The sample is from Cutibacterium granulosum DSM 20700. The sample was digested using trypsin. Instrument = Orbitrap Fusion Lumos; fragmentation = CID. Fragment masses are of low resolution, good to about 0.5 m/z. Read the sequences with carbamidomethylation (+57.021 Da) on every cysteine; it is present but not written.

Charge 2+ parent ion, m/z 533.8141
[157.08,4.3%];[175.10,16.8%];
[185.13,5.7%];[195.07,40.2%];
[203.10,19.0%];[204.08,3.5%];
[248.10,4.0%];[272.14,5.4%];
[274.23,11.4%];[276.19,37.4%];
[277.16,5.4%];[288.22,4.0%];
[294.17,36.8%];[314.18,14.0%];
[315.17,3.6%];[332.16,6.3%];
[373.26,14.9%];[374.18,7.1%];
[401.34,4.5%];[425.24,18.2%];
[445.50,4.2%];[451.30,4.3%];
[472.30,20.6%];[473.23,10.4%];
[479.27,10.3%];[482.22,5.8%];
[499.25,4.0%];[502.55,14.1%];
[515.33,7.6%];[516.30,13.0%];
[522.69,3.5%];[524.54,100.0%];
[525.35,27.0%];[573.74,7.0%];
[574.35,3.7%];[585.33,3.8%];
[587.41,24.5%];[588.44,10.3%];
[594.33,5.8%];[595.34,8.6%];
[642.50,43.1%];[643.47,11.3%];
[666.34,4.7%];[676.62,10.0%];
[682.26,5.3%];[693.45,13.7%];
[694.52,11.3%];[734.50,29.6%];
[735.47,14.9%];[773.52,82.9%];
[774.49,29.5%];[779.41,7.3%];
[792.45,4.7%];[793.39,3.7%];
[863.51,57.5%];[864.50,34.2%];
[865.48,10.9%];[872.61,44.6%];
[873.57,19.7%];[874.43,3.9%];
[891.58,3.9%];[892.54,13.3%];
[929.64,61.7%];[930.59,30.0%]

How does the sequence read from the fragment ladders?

Precursor at m/z 533.8141 and 2+, hence neutral mass 1065.614 Da.

Reading from the C-terminal end, the y series starts at water plus a proton (19.018):
y1 175.10: +156.08 = R
y2 288.22: +113.12 = L/I
y3 401.34: +113.12 = L/I
y4 472.30: +70.96 = A
y6 642.50: +170.20 = maybe A + V, or G + L/I; order not shown
y7 773.52: +131.02 = M
y8 872.61: +99.09 = V
y9 929.64: +57.03 = G
Subtract the last y ion from the whole peptide (MH+): 136.98 = H

b ions: N-terminus first, starting mass one proton (1.007):
b2 195.07: +194.06 = maybe G + H, or P + P; order not shown
b3 294.17: +99.10 = V
b4 425.24: +131.07 = M
b5 482.22: +56.98 = G
b6 595.34: +113.12 = L/I
b7 666.34: +71.00 = A
b8 779.41: +113.07 = L/I
b9 892.54: +113.13 = L/I
Step from the last b ion to MH+ less water: 156.07 = R

Record: peptide HGVMGLALIR, matched; mass 1065.612 Da, calculated. The steps do not tell L from I, so the letters chosen there are not shown by the ladders.

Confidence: 99%
Peak assignments: 175.10 [y1 +R], 288.22 [y2 +I], 401.34 [y3 +L], 472.30 [y4 +A], 642.50 [y6 +GL], 773.52 [y7 +M], 872.61 [y8 +V], 929.64 [y9 +G], 195.07 [b2 +HG], 294.17 [b3 +V], 425.24 [b4 +M], 482.22 [b5 +G], 595.34 [b6 +L], 666.34 [b7 +A], 779.41 [b8 +L], 892.54 [b9 +I], 157.08 [y1-H2O], 276.19 [b3-H2O], 524.54 [prec-H2O 2+], 643.47 [y6 13C], 774.49 [y7 13C], 873.57 [y8 13C], 930.59 [y9 13C]